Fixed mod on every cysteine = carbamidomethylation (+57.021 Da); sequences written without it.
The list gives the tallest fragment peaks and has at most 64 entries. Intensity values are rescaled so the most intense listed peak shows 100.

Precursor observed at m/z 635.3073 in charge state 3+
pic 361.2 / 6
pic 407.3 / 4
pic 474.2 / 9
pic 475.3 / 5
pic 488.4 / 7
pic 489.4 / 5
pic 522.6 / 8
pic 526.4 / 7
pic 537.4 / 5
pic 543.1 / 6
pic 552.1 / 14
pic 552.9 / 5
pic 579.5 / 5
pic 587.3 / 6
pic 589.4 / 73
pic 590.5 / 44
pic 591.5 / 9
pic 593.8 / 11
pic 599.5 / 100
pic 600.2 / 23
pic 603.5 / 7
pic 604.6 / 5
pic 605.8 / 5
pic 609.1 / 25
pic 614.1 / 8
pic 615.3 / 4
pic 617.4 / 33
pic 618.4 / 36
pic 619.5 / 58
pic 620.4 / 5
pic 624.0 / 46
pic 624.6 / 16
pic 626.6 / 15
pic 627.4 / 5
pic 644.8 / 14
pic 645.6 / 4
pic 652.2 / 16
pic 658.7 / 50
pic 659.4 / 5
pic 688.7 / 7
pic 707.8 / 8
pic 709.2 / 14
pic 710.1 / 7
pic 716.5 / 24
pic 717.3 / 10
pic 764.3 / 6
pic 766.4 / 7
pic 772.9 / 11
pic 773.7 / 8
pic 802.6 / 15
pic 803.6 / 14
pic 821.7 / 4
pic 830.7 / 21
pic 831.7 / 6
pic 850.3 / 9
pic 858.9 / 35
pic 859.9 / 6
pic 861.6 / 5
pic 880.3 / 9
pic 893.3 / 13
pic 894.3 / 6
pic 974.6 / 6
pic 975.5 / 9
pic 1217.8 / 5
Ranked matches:
* [+27.9949]-CGDLEEELKNVTNNLK - 85%
Modified residues: formylation on the N-terminus
Chemical formula: C78H130N22O31S
Bonds covered: 8 of 15
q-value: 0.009
Protein: Tropomyosin alpha-4 chain (TPM4, P67936)
Residues: 154-169
Identified fragments:
589.4 y5
658.7 b11++
858.9 y15++
609.1 b10++
600.2 b10-NH3++ or b10-H2O++
802.6 y7
552.1 b9++
709.2 b12++
474.2 b4
522.6 y9++
488.4 y4
361.2 b3

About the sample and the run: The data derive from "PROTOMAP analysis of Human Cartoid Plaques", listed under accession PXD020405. Organism: Homo sapiens. Sample conditions: material: carotid atherosclerotic plaque tissue; clinical group: carotid atherosclerosis; method: SDS-PAGE in-gel tryptic digest, label-free LC-MS/MS; fraction: gel band 14. Protease used: trypsin. Precursors were fragmented using CID. The fragment scans are low resolution (about ±0.5 m/z).